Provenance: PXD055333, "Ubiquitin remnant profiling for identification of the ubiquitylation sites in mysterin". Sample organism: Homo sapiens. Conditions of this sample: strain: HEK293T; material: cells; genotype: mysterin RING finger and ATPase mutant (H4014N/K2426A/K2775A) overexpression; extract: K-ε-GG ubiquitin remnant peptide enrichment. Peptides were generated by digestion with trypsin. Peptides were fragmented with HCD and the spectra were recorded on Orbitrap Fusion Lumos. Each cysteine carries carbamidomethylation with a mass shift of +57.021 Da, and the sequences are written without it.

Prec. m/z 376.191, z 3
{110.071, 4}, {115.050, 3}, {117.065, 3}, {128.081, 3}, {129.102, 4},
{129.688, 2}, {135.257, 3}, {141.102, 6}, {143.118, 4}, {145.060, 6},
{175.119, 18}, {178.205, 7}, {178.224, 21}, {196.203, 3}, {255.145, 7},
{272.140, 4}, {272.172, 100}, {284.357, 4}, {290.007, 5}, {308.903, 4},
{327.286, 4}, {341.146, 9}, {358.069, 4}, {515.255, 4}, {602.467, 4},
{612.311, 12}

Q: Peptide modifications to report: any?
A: The answer is yes: a diglycine remnant of ubiquitin on K4.

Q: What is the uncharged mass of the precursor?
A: The value is 1125.551 Da, the product of (m/z − 1.00728) and 3.

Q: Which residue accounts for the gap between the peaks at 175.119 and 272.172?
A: Gap 97.053: proline (P), residue mass 97.053.

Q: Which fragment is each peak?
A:
y1 175.119
y2 272.172
b2 145.060
b4 515.255
b5 612.311
y2-NH3 255.145
a2 117.065
int PQD 341.146

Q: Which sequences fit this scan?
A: GSQK[+114.0429]PQDPR (99%)

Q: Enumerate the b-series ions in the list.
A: b2, b4 and b5.